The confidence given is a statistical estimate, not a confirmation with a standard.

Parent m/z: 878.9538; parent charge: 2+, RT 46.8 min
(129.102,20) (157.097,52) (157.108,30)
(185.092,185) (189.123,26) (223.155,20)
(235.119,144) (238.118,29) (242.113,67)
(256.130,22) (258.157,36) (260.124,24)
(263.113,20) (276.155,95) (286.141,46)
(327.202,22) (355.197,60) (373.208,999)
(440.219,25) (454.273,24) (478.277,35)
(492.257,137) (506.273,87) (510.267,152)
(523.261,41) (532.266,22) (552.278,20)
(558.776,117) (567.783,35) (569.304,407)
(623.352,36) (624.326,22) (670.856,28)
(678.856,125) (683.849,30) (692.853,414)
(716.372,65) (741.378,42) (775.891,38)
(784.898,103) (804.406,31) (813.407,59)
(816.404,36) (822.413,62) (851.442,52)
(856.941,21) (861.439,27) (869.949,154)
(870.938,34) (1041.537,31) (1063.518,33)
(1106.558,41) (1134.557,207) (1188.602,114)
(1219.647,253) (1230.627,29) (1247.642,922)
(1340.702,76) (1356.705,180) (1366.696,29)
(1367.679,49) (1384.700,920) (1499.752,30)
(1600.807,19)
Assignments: 157.10 (int. PS-CO); 185.09 (int. PS); 189.12 (y2); 235.12 (int. HP); 238.12 (int. PSA-H2O); 242.11 (int. PSG); 256.13 (int. PSA); 258.16 (b2); 276.16 (y3); 355.20 (y4-H2O); 373.21 (y4); 454.27 (b4); 492.26 (y5-H2O); 506.27 (int. PSALH); 510.27 (y5); 523.26 (b9-H2O²⁺); 532.27 (b9²⁺); 552.28 (b5-NH3); 558.78 (b10-H2O²⁺); 567.78 (b10²⁺); 569.30 (b5); 623.35 (y6); 624.33 (b11²⁺); 683.85 (b12-H2O²⁺); 692.85 (b12²⁺); 716.37 (b6); 741.38 (b13²⁺); 775.89 (b14-H2O²⁺); 784.90 (b14²⁺); 804.41 (b15-H2O²⁺); 813.41 (b15²⁺); 869.95 (precursor-H2O²⁺); 1041.54 (y10); 1063.52 (b9); 1106.56 (a10); 1134.56 (b10); 1188.60 (y11); 1219.65 (a11); 1247.64 (b11); 1356.71 (a12); 1366.70 (b12-H2O); 1367.68 (b12-NH3); 1384.70 (b12); 1499.75 (y14); 1600.81 (y15)
Proposed sequence: RTPVDFYPSALHPSGL - 99%
Mods: none
Chemical formula: C81H121N21O23
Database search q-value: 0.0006
Protein: Protein PRRC2B (PRRC2B, Q5JSZ5)
Protein's organism: Homo sapiens
Stretches of unproven order: P3-V4, Y7-S9

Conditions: The analysed material came from Homo sapiens. The sample: strain: HEK 293T; extract: chymotrypsin digest. Proteins were cut into peptides with chymotrypsin. Recorded with HCD fragmentation (instrument: Q Exactive).